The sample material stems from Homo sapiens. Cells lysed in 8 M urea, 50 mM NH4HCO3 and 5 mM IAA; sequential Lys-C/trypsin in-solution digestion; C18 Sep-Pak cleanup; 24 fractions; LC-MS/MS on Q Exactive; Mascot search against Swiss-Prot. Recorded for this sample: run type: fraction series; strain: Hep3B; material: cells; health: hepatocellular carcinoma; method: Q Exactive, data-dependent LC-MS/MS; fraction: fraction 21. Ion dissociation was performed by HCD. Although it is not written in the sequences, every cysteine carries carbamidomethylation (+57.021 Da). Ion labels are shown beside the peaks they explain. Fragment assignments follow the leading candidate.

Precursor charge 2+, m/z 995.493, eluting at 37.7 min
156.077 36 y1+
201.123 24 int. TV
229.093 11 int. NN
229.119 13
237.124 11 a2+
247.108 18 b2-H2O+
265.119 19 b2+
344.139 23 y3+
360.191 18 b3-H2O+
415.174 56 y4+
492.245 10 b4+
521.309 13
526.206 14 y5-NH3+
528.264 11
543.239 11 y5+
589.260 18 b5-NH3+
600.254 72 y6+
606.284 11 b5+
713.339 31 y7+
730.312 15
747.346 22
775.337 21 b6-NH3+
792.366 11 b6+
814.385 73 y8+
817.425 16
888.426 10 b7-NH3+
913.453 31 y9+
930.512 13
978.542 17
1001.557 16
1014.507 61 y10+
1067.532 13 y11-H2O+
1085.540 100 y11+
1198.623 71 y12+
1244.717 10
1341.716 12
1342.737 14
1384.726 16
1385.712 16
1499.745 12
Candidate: YTLNNWLATVTLGQAGMH
Estimated probability: 99%
Not ruled out: none
Theoretical neutral mass: 1988.9778 Da
Matched intensity: 78%
Observed mass: 1988.971 Da